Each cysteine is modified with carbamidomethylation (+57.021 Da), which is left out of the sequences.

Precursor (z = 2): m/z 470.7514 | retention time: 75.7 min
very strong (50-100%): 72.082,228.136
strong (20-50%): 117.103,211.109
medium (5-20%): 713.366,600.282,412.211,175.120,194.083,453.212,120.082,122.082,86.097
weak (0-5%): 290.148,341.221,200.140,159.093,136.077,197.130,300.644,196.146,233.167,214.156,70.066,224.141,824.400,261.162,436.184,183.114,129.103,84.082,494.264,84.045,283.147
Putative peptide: VQLFYDR, probability 99%
Chemical formula: C44H65N11O12
Theoretical neutral mass: 939.4814 Da
Precursor mass error: +7.3 ppm
Bond coverage: 5 of 6
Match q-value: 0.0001
What each peak is: {"175.120": "y1", "290.148": "y2", "453.212": "y3", "600.282": "y4", "300.644": "y4^2", "713.366": "y5", "228.136": "b2", "341.221": "b3", "436.184": "y3-NH3", "824.400": "y6-NH3", "412.211": "y6-H2O^2", "211.109": "b2-NH3", "200.140": "a2", "233.167": "internal LF-CO", "261.162": "internal LF", "72.082": "V immonium", "84.045": "Q-NH3 immonium", "86.097": "L/I immonium", "120.082": "F immonium", "136.077": "Y immonium"}

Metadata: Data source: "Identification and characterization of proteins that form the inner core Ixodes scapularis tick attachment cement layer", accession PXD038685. Species in the dataset: Ixodes scapularis and Oryctolagus cuniculus. The sample: extract: urea protein extract, trypsin digest. Protein digestion was performed with trypsin. Data were collected on Q Exactive HF.